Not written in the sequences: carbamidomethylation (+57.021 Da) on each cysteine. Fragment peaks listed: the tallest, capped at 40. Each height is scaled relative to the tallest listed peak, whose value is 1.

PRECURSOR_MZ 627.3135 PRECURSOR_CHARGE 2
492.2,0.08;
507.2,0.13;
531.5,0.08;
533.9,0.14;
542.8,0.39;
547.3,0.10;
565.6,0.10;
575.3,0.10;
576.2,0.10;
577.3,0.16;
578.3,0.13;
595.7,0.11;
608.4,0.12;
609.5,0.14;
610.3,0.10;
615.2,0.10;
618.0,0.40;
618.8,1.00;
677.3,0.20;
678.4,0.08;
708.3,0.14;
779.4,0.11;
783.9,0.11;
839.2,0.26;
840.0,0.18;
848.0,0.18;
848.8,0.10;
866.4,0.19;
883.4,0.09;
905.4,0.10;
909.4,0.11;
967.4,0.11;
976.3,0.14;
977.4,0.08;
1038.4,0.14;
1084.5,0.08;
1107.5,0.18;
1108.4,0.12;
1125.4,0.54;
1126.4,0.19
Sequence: KSAQFDVEAMK (confidence 0.99)
Modified residues: none
Theoretical neutral mass: 1252.6122 Da
Precursor error: +0.2 ppm
Share of listed intensity explained: 40%
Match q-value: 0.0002
Order not shown by the fragments: F5-D6, V7-E8
Explained peaks:
492.2,0.08 [?];
507.2,0.13 [?];
531.5,0.08 [?];
533.9,0.14 [?];
542.8,0.39 [?];
547.3,0.10 [?];
565.6,0.10 [?];
575.3,0.10 [?];
576.2,0.10 [?];
577.3,0.16 [y5];
578.3,0.13 [?];
595.7,0.11 [?];
608.4,0.12 [?];
609.5,0.14 [?];
610.3,0.10 [?];
615.2,0.10 [?];
618.0,0.40 [parent-H2O++];
618.8,1.00 [?];
677.3,0.20 [b6];
678.4,0.08 [b6 13C];
708.3,0.14 [?];
779.4,0.11 [?];
783.9,0.11 [?];
839.2,0.26 [y7];
840.0,0.18 [y7 13C];
848.0,0.18 [?];
848.8,0.10 [?];
866.4,0.19 [?];
883.4,0.09 [?];
905.4,0.10 [b8];
909.4,0.11 [?];
967.4,0.11 [y8];
976.3,0.14 [b9];
977.4,0.08 [b9 13C];
1038.4,0.14 [y9];
1084.5,0.08 [?];
1107.5,0.18 [b10];
1108.4,0.12 [?];
1125.4,0.54 [y10];
1126.4,0.19 [y10 13C]

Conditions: The biological material was derived from Ceratopteris richardii. The proteins were cleaved with trypsin. Measurements were performed with Orbitrap Fusion as the instrument. The fragment scans are low resolution (about ±0.5 m/z).